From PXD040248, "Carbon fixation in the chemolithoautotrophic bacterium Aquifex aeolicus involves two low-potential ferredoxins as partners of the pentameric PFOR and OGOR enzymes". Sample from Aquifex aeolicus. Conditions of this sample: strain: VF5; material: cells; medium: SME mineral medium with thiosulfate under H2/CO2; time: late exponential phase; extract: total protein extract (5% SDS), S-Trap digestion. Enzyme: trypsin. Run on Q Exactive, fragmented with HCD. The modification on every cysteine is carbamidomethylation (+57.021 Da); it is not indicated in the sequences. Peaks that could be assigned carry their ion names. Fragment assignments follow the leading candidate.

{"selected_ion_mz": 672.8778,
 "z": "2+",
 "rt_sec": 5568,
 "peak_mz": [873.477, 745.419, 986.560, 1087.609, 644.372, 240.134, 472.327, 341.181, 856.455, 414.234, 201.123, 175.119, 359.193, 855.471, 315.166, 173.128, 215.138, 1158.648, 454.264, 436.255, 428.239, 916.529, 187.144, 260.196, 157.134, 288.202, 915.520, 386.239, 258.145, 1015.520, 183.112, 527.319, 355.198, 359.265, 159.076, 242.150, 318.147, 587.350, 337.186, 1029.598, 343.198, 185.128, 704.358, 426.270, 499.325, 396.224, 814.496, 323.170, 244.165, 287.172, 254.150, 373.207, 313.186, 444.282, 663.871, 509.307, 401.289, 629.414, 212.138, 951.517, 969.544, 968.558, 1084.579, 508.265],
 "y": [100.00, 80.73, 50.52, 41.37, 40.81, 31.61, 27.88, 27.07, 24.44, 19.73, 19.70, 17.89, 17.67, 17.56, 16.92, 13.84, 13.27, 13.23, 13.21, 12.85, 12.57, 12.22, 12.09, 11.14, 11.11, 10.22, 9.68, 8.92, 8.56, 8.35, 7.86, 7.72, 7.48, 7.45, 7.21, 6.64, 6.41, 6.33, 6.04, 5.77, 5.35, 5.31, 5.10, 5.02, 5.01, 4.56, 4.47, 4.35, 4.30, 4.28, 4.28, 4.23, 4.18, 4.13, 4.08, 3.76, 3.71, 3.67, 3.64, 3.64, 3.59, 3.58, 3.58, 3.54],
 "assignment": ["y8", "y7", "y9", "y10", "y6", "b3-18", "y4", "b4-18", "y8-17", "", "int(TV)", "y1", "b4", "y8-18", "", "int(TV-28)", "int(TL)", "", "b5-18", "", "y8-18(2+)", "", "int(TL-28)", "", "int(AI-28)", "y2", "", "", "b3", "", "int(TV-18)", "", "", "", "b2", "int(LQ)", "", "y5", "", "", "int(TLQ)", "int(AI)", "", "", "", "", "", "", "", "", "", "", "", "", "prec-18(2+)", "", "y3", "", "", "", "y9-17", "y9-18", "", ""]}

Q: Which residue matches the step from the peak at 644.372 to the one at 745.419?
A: Here the gap is 101.047, a match for threonine (T) with its residue mass of 101.048.

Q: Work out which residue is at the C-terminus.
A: Arginine [R].

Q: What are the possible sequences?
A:
- GTVTLQTGDAIIR	very strong, 99%

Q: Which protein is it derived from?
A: Uncharacterized protein aq_1436 (aq_1436, O67427), residues 180 to 192.

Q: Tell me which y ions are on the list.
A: y1, y2, y3, y4, y5, y6, y7, y8, y9 and y10.

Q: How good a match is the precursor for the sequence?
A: +0.1 ppm, based on a calculated m/z of 672.8777.

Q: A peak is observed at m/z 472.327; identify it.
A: The signal at m/z 472.327 corresponds to y4, namely the last 4 residues (AIIR), charge 1+.